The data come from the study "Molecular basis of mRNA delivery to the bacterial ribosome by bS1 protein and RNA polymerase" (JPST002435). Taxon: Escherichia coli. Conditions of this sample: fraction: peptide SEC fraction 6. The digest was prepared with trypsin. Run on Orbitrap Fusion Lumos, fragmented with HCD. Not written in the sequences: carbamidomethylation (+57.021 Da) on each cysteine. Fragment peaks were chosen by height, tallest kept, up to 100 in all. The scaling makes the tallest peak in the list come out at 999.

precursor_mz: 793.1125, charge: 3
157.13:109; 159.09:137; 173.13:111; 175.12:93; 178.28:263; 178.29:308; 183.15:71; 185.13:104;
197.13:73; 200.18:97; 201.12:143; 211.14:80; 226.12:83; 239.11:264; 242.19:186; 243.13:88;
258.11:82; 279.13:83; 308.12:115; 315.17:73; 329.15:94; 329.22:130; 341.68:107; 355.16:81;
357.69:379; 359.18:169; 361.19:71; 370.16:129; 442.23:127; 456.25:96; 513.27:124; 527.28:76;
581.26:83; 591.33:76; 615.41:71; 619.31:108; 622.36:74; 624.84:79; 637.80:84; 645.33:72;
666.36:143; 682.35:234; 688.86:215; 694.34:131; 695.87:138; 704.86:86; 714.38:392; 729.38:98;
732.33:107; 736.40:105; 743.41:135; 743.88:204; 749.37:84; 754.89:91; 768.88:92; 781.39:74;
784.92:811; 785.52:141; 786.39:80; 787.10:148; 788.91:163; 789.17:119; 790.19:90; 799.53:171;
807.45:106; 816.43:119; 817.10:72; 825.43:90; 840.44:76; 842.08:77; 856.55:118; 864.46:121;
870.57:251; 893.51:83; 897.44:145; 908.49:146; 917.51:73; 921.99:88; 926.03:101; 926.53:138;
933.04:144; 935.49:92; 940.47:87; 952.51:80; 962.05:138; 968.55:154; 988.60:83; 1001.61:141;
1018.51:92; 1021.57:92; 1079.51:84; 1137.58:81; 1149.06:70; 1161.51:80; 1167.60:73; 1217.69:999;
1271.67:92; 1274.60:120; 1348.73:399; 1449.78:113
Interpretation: AAEGIAPKPLDANQMAALVE[+14.0157]LLK
Certainty: 0.35
Observed mass: 2376.316 Da
Peak identities:
615.41  y5
799.53  y7
870.57  y8
1001.61  y9
622.36  y11(2+)
933.04  y17(2+)
968.55  y18(2+)
329.15  b4
442.23  b5
513.27  b6
624.84  b13(2+)
688.86  b14(2+)
825.43  b17(2+)
242.19  y2-18
781.39  b16-17(2+)